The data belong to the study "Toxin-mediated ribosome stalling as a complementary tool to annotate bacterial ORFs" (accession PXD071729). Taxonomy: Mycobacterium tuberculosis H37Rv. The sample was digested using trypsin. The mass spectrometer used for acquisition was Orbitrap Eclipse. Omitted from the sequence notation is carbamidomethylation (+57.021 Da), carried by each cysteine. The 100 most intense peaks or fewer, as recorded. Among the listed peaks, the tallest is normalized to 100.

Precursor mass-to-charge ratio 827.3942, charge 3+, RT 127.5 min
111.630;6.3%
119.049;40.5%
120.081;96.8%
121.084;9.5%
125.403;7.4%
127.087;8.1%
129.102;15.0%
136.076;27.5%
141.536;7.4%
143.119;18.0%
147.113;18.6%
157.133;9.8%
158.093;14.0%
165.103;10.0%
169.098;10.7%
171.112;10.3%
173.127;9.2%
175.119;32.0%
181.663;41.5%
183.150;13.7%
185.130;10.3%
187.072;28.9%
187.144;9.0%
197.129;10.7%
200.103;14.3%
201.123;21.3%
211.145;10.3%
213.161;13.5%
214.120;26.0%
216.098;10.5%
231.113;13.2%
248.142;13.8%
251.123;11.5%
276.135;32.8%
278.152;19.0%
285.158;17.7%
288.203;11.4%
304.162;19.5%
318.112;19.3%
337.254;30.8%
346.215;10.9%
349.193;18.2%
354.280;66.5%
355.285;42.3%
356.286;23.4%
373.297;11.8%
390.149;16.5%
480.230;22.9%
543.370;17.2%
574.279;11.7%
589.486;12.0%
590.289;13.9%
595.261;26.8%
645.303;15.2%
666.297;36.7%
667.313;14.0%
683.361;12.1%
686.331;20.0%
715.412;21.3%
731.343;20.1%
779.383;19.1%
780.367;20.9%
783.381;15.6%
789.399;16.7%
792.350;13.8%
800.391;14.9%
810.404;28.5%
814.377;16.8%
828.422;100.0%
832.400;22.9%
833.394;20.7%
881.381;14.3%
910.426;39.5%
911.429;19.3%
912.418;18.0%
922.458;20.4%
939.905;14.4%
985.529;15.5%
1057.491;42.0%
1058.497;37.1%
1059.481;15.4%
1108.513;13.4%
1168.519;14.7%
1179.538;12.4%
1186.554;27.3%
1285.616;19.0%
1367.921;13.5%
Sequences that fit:
- QFGESISTFQAVQFMLADMAMK, strong
Modified residues: none
Molecular formula: C110H170N26O33S3
Share of listed intensity explained: 30%
Bond coverage: 10 of 21
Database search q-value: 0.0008
Protein match: Probable acyl-CoA dehydrogenase FadE25 (fadE25, P9WQG1)
Position in protein: 279-300
Measured neutral mass: 2479.161 Da
Peaks accounted for: Imm-F = 120.081 | y9 = 1057.491 | y8 = 910.426 | y9 13C = 1058.497 | y6 = 666.297 | b2 = 276.135 | y5 = 595.261 | y4 = 480.230 | b7-H2O = 731.343 | int ADM = 318.112 | y8 13C = 911.429 | y7 = 779.383 | y2 = 278.152 | y1 = 147.113 | y3 = 349.193 | y1-H2O = 129.102 | y10-NH3 = 1168.519 | a2 = 248.142 | b10-NH3 = 1108.513 | b11-NH3 = 1179.538 | Imm-F 13C = 121.084